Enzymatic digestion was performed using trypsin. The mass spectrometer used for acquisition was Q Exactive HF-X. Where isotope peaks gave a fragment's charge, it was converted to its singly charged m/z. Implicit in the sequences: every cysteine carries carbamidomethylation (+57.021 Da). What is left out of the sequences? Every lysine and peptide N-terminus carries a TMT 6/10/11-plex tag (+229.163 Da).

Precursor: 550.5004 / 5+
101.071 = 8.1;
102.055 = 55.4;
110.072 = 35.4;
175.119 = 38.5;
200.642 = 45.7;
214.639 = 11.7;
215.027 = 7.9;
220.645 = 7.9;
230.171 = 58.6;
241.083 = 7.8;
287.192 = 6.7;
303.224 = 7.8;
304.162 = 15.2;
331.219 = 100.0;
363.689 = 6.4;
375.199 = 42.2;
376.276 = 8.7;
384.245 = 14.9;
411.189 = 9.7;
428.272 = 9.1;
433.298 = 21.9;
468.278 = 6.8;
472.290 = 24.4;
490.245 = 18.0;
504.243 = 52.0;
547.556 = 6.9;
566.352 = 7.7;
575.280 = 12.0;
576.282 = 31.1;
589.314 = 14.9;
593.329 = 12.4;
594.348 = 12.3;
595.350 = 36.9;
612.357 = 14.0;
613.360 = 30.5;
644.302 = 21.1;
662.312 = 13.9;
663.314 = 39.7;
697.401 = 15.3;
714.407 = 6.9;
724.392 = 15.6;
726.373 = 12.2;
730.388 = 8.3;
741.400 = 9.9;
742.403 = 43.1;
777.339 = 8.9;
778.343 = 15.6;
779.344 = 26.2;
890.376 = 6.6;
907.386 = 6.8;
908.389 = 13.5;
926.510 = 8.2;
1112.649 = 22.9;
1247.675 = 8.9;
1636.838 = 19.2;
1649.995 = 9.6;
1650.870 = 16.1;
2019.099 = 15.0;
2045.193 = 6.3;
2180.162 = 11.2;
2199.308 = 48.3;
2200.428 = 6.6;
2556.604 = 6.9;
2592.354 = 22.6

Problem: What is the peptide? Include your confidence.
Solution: THTGEKPYECKHCGK (almost certain)

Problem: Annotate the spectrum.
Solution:
376.276: y1
433.298: y2
593.329: y3
730.388: y4
1247.675: y6
1636.838: y9
2180.162: y12
331.219: b1
468.278: b2
1112.649: b6
2019.099: b11
742.403: b9-H2O++
303.224: a1
102.055: imm. E
110.072: imm. H
230.171: tag ion